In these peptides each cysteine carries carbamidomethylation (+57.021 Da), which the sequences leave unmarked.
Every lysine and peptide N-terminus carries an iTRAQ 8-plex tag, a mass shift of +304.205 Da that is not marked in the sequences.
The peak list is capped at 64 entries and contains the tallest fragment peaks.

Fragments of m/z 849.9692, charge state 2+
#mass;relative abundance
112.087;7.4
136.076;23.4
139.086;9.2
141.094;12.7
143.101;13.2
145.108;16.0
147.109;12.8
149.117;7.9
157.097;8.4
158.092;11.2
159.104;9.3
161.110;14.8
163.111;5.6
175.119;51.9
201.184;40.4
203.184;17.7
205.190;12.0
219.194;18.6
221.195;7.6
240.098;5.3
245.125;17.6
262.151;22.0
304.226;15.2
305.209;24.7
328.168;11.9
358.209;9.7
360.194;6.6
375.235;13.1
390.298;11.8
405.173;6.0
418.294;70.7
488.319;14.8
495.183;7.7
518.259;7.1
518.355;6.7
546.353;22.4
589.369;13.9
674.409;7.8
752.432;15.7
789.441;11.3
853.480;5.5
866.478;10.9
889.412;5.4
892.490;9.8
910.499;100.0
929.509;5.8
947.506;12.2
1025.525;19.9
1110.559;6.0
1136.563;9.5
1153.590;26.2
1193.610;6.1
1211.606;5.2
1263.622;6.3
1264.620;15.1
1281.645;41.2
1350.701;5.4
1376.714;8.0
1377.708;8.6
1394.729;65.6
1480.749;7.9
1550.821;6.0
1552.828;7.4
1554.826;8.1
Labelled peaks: y1 +R 175.12, y2 +S 262.15, y3 +I 375.24, y4 +L 488.32, y5 +T 589.37, y6 +Y 752.43, y7 +T 853.48, y8 +G 910.50, y9 +D 1025.53, y10 +Q 1153.59, y11 +Q 1281.65, b1 +L 418.29, b2 +Q 546.35, b3 +Q 674.41, b4 +D 789.44, b6 +GT 947.51, b7 +Y 1110.56, b8 +T 1211.61, y1-NH3 158.09, y2-NH3 245.13, y3-NH3 358.21, y8-H2O 892.49, y10-NH3 1136.56, y11-H2O 1263.62, y11-NH3 1264.62, b6-H2O 929.51, b8-H2O 1193.61, a1 390.30, a2 518.36, immonium R-NH3 112.09, immonium Y 136.08
Call: LQQDGTYTLISR
Match probability: 99%
Calculated monoisotopic mass: 1697.9255 Da; Precursor mass error: -1.0 ppm; Intensity explained: 59%; Backbone bonds with an ion: 11 of 11; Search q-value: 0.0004; Protein's organism: Phaeodactylum tricornutum; Order not fixed by the main ion series: none

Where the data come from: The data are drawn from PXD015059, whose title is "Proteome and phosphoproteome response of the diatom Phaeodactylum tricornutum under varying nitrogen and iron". Sample species: Phaeodactylum tricornutum. The sample: material: cells. The protease here was trypsin. The data come from LTQ Orbitrap Velos.